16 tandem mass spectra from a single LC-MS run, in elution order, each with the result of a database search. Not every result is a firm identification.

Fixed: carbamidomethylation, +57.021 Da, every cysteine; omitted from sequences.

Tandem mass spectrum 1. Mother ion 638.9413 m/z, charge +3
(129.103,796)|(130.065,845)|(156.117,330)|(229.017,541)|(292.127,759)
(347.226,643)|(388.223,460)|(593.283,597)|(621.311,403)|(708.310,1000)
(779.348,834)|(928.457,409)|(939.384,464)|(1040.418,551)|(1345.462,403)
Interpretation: KSPSSDSWTCADTSTER
Estimated probability: 0.90
PTMs: only the fixed ones | Protein: ADP-ribosylation factor GTPase-activating protein 1 (ARFGAP1, Q8N6T3)
Assigned peaks: 708.310 -> y6 | 779.348 -> y7 | 593.283 -> y5 | 1040.418 -> y9 | 939.384 -> y8

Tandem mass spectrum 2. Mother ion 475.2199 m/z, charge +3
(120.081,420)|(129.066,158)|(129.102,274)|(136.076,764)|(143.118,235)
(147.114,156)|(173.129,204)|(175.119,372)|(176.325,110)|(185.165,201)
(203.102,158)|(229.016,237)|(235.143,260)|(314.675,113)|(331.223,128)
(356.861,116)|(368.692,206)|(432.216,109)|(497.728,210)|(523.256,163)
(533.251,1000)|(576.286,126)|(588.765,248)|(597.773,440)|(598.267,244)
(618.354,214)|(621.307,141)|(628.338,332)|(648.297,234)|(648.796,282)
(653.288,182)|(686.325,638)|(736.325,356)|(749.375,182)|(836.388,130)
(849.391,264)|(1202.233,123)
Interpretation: GATEAEEEFERR
Estimated probability: 0.99
PTMs: none | Protein: Serine/threonine-protein kinase LMTK1 (AATK, Q6ZMQ8)
Assigned peaks: 533.251 -> y8^2 | 597.773 -> y9^2 | 120.081 -> Imm-F | 175.119 -> y1 | 648.796 -> y10^2 iso1 | 588.765 -> y9-H2O^2 | 648.297 -> y10^2 | 368.692 -> y5^2 | 129.066 -> b2 | 331.223 -> y2

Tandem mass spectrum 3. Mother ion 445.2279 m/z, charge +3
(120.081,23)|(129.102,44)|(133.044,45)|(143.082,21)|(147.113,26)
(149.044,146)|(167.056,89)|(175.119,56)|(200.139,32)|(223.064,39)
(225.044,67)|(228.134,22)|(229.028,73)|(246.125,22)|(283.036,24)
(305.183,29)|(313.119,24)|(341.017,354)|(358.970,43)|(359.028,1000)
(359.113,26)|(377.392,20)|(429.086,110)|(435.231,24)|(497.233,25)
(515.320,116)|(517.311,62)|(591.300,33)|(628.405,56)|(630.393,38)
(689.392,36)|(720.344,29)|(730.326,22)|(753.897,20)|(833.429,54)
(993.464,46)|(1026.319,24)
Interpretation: INLCLECQKR
Estimated probability: 0.90
PTMs: only the fixed ones | Protein: Zinc finger FYVE domain-containing protein 1 (ZFYVE1, Q9HBF4)
Assigned peaks: 175.119 -> y1 | 833.429 -> y6 | 993.464 -> y7 | 133.044 -> Imm-C(cam) | 591.300 -> y4 | 200.139 -> a2 | 720.344 -> y5 | 497.233 -> y7^2 | 228.134 -> b2

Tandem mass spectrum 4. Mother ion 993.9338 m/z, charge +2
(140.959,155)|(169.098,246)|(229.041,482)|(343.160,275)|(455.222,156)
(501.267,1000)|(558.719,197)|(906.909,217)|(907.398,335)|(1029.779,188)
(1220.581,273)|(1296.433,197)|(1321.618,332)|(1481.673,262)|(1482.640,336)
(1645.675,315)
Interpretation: SSPAYCTSSSDITEPEQK
Estimated probability: 0.90
PTMs: only the fixed ones | Protein: Ras/Rap GTPase-activating protein SynGAP (SYNGAP1, Q96PV0)
Assigned peaks: 501.267 -> y4 | 1321.618 -> y12 | 343.160 -> b4 | 1220.581 -> y11 | 169.098 -> int PA | 906.909 -> y16^2

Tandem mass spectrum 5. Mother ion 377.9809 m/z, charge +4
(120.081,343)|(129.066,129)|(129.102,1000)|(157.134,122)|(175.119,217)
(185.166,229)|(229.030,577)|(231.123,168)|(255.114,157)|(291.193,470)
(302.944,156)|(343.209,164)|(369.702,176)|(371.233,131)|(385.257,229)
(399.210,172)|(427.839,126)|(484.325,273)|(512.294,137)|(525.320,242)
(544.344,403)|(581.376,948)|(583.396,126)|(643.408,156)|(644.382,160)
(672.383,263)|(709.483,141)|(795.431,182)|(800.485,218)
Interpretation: GAVRPTAFKPVLPR
Estimated probability: 0.90
PTMs: none | Protein: Leucine zipper putative tumor suppressor 1 (LZTS1, Q9Y250)
Assigned peaks: 581.376 -> y5 | 291.193 -> y5^2 | 120.081 -> Imm-F | 484.325 -> y4 | 385.257 -> y3 | 175.119 -> y1 | 709.483 -> y6 | 129.066 -> b2

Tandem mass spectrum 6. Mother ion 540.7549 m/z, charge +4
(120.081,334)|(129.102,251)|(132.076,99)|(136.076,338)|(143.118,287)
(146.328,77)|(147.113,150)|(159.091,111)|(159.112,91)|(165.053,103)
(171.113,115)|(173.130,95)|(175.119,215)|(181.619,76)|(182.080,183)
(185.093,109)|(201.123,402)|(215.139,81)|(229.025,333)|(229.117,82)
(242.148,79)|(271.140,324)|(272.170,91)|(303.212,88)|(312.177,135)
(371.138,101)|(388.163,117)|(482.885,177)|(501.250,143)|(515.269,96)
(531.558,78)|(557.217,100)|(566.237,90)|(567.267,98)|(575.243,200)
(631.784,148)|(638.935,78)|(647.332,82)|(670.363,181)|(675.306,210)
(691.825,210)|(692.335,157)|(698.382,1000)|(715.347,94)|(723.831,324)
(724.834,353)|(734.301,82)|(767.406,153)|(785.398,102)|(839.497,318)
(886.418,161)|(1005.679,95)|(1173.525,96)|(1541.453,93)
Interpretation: QCVINVPSLCGM(+15.99)DHTEKR
Estimated probability: 0.99
PTMs: oxidation on M12 | Protein: Protein kinase C alpha type (PRKCA, P17252)
Assigned peaks: 723.831 -> y12^2 | 175.119 -> y1 | 691.825 -> y12-CH4SO^2 | 675.306 -> y11^2 | 575.243 -> y9^2 | 670.363 -> y5 | 482.885 -> y12^3 | 631.784 -> y10^2 | 501.250 -> b4 | 388.163 -> b3 | 785.398 -> y6 | 371.138 -> b3-NH3 | 566.237 -> y9-H2O^2 | 303.212 -> y2

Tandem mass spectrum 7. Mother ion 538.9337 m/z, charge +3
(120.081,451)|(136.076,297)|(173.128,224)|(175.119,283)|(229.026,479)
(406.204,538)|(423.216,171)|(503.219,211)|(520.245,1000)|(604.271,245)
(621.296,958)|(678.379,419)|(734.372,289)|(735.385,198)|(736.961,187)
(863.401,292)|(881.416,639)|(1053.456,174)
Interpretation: WVHLDTEITNSSGR
Estimated probability: 0.90
PTMs: none | Protein: Membrane-associated phosphatidylinositol transfer protein 3 (PITPNM3, Q9BZ71)
Assigned peaks: 520.245 -> y5 | 621.296 -> y6 | 881.416 -> b7 | 406.204 -> y4 | 863.401 -> b7-H2O | 734.372 -> y7 | 175.119 -> y1 | 604.271 -> y6-NH3 | 503.219 -> y5-NH3 | 423.216 -> b3

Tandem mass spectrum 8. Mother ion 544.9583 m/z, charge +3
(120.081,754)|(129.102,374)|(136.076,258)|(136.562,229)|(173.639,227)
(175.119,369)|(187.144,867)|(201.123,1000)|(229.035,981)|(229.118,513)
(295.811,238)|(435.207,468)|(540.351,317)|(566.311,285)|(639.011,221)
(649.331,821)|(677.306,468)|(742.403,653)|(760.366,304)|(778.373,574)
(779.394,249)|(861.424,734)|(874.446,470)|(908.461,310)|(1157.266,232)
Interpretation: KQALVSDLETICGAK
Estimated probability: 0.90
PTMs: only the fixed ones | Protein: Tripartite motif-containing protein 3 (TRIM3, O75382)
Assigned peaks: 201.123 -> y2-NH3 | 649.331 -> y6 | 120.081 -> b2-H2O^2 | 742.403 -> b7 | 778.373 -> y7 | 229.118 -> int DL | 874.446 -> y8-NH3 | 435.207 -> y4 | 129.102 -> y1-H2O | 540.351 -> b5 | 760.366 -> y7-H2O

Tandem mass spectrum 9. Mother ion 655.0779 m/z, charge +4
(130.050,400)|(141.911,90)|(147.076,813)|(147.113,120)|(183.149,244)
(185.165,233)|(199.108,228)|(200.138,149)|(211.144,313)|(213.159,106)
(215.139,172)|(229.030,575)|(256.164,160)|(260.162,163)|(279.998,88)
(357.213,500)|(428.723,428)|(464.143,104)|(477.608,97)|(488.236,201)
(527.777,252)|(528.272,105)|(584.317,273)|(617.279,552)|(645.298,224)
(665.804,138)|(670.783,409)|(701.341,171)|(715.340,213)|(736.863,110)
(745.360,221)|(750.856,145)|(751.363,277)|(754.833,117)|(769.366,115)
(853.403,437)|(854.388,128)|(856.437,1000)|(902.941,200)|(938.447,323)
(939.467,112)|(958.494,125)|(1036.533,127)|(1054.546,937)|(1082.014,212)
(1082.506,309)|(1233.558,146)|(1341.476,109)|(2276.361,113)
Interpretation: IVEISAEAVSETVCGNKPAESDRR
Estimated probability: 0.90
PTMs: only the fixed ones | Protein: PDZ domain-containing protein 2 (PDZD2, O15018)
Assigned peaks: 1054.546 -> y9-H2O | 853.403 -> y15^2 | 938.447 -> y17^2 | 527.777 -> y9-H2O^2 | 185.165 -> a2 | 645.298 -> y11^2 | 745.360 -> y13^2 | 715.340 -> y6-H2O | 1082.014 -> y20^2 | 902.941 -> y16^2 | 958.494 -> y8 | 736.863 -> y13-NH3^2 | 213.159 -> b2 | 528.272 -> y9-NH3^2

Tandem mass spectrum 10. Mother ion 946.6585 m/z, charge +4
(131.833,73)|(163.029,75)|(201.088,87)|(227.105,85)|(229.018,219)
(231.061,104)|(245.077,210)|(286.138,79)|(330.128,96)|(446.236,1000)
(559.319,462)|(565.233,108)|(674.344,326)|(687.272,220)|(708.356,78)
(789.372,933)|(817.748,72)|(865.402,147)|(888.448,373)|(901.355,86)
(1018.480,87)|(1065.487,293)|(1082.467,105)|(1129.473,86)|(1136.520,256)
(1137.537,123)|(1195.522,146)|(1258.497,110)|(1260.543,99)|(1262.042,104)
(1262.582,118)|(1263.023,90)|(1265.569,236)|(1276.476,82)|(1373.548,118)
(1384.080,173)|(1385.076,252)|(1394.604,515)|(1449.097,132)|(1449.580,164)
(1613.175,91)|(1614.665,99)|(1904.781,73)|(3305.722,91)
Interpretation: ADVLEAHEAEAEEPEAGKSEAEDDEDEVDDLPSSR
Estimated probability: 0.90
PTMs: none | Protein: Kinase suppressor of Ras 1 (KSR1, Q8IVT5)
Assigned peaks: 446.236 -> y4 | 789.372 -> y7 | 1394.604 -> b13 | 559.319 -> y5 | 888.448 -> y8 | 674.344 -> y6 | 1065.487 -> b10 | 1136.520 -> b11 | 1265.569 -> b12 | 245.077 -> int ED | 1384.080 -> b26^2 | 865.402 -> b8 | 1195.522 -> y22^2 | 1082.467 -> b21^2 | 1262.042 -> b24^2 | 231.061 -> int DD | 330.128 -> int EAE | 1613.175 -> b30^2 | 201.088 -> int EA | 227.105 -> int EP | 286.138 -> b3

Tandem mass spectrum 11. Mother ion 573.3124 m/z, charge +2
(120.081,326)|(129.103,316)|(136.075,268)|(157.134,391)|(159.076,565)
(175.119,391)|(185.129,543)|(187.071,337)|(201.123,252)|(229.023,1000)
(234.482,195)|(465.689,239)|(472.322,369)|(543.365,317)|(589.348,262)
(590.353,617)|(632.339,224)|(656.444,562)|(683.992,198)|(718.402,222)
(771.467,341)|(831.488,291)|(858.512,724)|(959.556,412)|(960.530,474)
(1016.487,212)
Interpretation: DATSDLAIIAR
Estimated probability: 0.99
PTMs: none | Protein: Pre-mRNA-splicing factor ATP-dependent RNA helicase PRP16 (DHX38, Q92620)
Assigned peaks: 858.512 -> y8 | 159.076 -> a2 | 656.444 -> y6 | 959.556 -> y9 | 175.119 -> y1 | 472.322 -> y4 | 771.467 -> y7 | 187.071 -> b2 | 543.365 -> y5

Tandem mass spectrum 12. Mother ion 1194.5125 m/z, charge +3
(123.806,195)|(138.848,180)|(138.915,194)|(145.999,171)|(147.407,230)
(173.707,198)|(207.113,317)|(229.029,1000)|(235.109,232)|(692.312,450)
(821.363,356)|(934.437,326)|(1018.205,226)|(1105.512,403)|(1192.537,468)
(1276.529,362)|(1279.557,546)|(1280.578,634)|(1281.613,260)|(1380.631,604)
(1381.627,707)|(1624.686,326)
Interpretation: SFADENNVFHDPVDGWQNETSSGNLESCAQAR
Estimated probability: 0.90
PTMs: only the fixed ones | Protein: Ankyrin-3 (ANK3, Q12955)
Assigned peaks: 1381.627 -> y13 iso1 | 1380.631 -> y13 | 1279.557 -> y12 | 1192.537 -> y11 | 692.312 -> y6 | 1105.512 -> y10 | 1276.529 -> b11 | 821.363 -> y7 | 934.437 -> y8 | 207.113 -> a2 | 235.109 -> b2

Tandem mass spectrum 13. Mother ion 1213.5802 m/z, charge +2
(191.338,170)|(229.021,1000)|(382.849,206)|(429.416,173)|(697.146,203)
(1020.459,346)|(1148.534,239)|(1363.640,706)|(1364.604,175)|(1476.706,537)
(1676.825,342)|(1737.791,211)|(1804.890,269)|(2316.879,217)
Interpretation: TYEEVQSIISQQSGEAEICVR
Estimated probability: 0.90
PTMs: only the fixed ones | Protein: Protein piccolo (PCLO, Q9Y6V0)
Assigned peaks: 1363.640 -> y12 | 1476.706 -> y13 | 1020.459 -> y9 | 1676.825 -> y15 | 1804.890 -> y16 | 1148.534 -> y10

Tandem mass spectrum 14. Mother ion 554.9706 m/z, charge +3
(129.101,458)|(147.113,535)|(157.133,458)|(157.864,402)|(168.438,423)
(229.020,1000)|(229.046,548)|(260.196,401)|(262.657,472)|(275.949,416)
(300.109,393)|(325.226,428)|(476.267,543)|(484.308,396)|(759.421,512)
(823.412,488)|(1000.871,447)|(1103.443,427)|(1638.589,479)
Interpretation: KLELQVESM(+15.99)LSEIK
Estimated probability: 0.90
PTMs: oxidation on M9 | Protein: Optineurin (OPTN, Q96CV9)
Assigned peaks: 476.267 -> y4 | 147.113 -> y1 | 759.421 -> y7-CH4SO | 823.412 -> y7 | 129.101 -> y1-H2O | 260.196 -> y2 | 484.308 -> b4

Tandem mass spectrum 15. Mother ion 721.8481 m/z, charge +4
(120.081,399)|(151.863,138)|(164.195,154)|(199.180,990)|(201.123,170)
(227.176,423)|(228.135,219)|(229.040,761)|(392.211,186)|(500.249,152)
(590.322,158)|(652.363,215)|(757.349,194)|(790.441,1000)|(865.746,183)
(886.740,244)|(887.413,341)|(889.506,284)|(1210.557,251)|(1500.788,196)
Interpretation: LILNYSPRDEEEEM(+15.99)MEVSLDATKR
Estimated probability: 0.35
Alternatives: LILNYSPRDEEEEMM(+15.99)EVSLDATKR, 0.25; anything else, 0.40
Same sequence; the site is what is uncertain.
Assigned peaks for the leading candidate: 790.441 -> y7 | 199.180 -> a2 | 227.176 -> b2 | 889.506 -> y8 | 886.740 -> y22^3 | 228.135 -> int LN | 201.123 -> int SL | 590.322 -> y5

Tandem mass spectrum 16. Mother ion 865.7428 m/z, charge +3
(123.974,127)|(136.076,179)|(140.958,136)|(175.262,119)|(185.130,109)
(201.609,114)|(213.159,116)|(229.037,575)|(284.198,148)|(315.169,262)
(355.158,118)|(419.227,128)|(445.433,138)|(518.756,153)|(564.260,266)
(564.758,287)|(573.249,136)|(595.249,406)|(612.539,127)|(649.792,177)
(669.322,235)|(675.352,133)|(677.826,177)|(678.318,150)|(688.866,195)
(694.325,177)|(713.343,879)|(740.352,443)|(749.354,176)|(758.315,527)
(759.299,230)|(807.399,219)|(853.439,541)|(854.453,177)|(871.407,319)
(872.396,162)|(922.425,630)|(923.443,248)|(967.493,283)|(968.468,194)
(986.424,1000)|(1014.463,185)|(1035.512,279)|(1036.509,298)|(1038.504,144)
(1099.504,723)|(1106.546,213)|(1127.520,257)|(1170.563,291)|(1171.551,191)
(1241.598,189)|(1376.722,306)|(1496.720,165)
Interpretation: KADPQEAINCLNAAIDIYTDM(+15.99)GR
Estimated probability: 0.99
PTMs: oxidation on M21 | Protein: Beta-soluble NSF attachment protein (NAPB, Q9H115)
Assigned peaks: 986.424 -> y8 | 713.343 -> b13^2 | 1099.504 -> y9 | 922.425 -> y8-CH4SO | 853.439 -> b8 | 758.315 -> y6 | 740.352 -> b7 | 595.249 -> y5 | 871.407 -> y7 | 1036.509 -> y9-CH4SO iso1 | 1170.563 -> y10 | 564.758 -> b10^2 iso1 | 967.493 -> b9 | 1035.512 -> y9-CH4SO | 564.260 -> b10^2 | 315.169 -> b3 | 1127.520 -> b10 | 669.322 -> b6 | 807.399 -> y7-CH4SO | 1106.546 -> y10-CH4SO | 1241.598 -> y11 | 136.076 -> Imm-Y | 677.826 -> b12^2 | 1496.720 -> b14 | 678.318 -> y12^2 | 185.130 -> int AI

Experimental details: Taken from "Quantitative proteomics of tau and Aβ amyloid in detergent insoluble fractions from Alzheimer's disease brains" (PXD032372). Derived from Homo sapiens. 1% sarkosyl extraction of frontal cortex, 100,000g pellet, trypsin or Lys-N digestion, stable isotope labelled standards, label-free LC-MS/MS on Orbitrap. Sample conditions: material: frontal cortex; clinical group: Alzheimer's disease. Cleaved with trypsin. Instrument used: Orbitrap Eclipse. Fragmentation used: HCD.